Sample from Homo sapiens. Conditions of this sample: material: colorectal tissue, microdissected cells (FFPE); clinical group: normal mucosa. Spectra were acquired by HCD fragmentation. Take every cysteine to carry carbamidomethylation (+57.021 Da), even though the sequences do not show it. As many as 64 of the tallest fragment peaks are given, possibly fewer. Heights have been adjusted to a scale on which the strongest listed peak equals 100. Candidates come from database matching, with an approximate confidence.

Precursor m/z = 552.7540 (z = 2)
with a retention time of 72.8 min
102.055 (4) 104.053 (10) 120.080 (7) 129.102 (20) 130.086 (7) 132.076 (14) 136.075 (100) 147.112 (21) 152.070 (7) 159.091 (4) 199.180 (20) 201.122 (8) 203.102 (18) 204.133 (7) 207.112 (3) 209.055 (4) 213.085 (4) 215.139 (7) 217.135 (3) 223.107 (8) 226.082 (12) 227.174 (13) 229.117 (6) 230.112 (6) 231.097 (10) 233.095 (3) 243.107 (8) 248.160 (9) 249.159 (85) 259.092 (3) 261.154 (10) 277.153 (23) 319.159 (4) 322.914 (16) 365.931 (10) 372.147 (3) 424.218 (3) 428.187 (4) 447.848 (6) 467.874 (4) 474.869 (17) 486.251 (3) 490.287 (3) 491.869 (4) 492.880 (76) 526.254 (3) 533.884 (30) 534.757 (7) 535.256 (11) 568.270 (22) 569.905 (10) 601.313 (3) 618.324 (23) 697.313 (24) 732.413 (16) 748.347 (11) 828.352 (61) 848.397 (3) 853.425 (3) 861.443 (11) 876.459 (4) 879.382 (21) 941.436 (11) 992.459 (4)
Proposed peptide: YLMEGSYNK
Estimated probability: 99%
Mods: none
Molecular formula: C49H73N11O16S
Calculated monoisotopic mass: 1103.4957 Da
Bond coverage: 7 of 8
Source protein: 26S proteasome non-ATPase regulatory subunit 8 (PSMD8, P48556)
Protein's organism: Homo sapiens
Assigned peaks:
102.055 (4)[immonium E] 104.053 (10)[immonium M] 120.080 (7)[unassigned] 129.102 (20)[y1-18] 130.086 (7)[y1-17] 132.076 (14)[unassigned] 136.075 (100)[immonium Y] 147.112 (21)[y1] 152.070 (7)[unassigned] 159.091 (4)[unassigned] 199.180 (20)[unassigned] 201.122 (8)[unassigned] 203.102 (18)[unassigned] 204.133 (7)[unassigned] 207.112 (3)[unassigned] 209.055 (4)[unassigned] 213.085 (4)[unassigned] 215.139 (7)[unassigned] 217.135 (3)[unassigned] 223.107 (8)[unassigned] 226.082 (12)[unassigned] 227.174 (13)[unassigned] 229.117 (6)[unassigned] 230.112 (6)[unassigned] 231.097 (10)[unassigned] 233.095 (3)[unassigned] 243.107 (8)[unassigned] 248.160 (9)[unassigned] 249.159 (85)[a2] 259.092 (3)[unassigned] 261.154 (10)[y2] 277.153 (23)[b2] 319.159 (4)[unassigned] 322.914 (16)[unassigned] 365.931 (10)[unassigned] 372.147 (3)[unassigned] 424.218 (3)[y3] 428.187 (4)[unassigned] 447.848 (6)[unassigned] 467.874 (4)[unassigned] 474.869 (17)[unassigned] 486.251 (3)[unassigned] 490.287 (3)[unassigned] 491.869 (4)[unassigned] 492.880 (76)[unassigned] 526.254 (3)[unassigned] 533.884 (30)[unassigned] 534.757 (7)[unassigned] 535.256 (11)[unassigned] 568.270 (22)[y5] 569.905 (10)[unassigned] 601.313 (3)[unassigned] 618.324 (23)[unassigned] 697.313 (24)[y6] 732.413 (16)[unassigned] 748.347 (11)[unassigned] 828.352 (61)[y7] 848.397 (3)[unassigned] 853.425 (3)[unassigned] 861.443 (11)[unassigned] 876.459 (4)[unassigned] 879.382 (21)[unassigned] 941.436 (11)[y8] 992.459 (4)[unassigned]